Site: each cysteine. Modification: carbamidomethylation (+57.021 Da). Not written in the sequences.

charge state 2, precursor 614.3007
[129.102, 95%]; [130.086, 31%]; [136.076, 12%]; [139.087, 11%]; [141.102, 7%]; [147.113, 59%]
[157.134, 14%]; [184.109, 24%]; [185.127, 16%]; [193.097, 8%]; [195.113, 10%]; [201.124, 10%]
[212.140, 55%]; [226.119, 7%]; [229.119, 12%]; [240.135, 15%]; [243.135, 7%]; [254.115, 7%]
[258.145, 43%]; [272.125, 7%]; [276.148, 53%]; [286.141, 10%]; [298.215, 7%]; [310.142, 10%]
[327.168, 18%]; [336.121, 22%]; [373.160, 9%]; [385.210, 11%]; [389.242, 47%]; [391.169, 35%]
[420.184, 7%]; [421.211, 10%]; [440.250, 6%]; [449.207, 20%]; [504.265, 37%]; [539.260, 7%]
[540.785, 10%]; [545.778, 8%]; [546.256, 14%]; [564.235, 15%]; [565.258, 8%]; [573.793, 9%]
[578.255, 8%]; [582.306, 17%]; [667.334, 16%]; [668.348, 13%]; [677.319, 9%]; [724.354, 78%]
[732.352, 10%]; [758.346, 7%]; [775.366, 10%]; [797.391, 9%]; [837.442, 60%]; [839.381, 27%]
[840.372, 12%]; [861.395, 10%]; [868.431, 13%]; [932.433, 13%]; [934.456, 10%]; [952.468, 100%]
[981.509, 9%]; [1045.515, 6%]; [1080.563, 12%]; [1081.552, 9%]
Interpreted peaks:
129.102  y1-H2O
130.086  y1-NH3
136.076  imm Y
147.113  y1
201.124  internal-DL-CO
212.140  b2-CH4SO
229.119  internal-DL
243.135  internal-LE
258.145  y2-H2O
286.141  internal-DLG
327.168  b3-CH4SO
336.121  internal-GYD
373.160  b3-H2O
389.242  y3
391.169  b3
420.184  b7 2+
440.250  b4-CH4SO
449.207  internal-DLGY
504.265  y4
540.785  y9 2+
582.306  precursor-CH4SO 2+
667.334  y5
724.354  y6
775.366  b7-CH4SO
837.442  y7
934.456  y8-H2O
952.468  y8
1080.563  y9
Likeliest peptide: M[Oxidation]KDLGYDLEK
Confidence: firm
Close rivals: -
Modified residues: oxidation on M1
Monoisotopic mass: 1226.5853 Da
Precursor error: +1.3 ppm
Intensity explained: 66%
Bonds covered: 8 of 9
Protein's organism: Fusobacterium nucleatum
Order taken from the database: L8-E9

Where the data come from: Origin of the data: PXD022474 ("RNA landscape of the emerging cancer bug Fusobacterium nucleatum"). The sample is from Fusobacterium nucleatum subsp. nucleatum ATCC 23726. Conditions of this sample: strain: ATCC 23726. Cleaved with trypsin. Fragmentation by HCD; spectra measured on Orbitrap Fusion.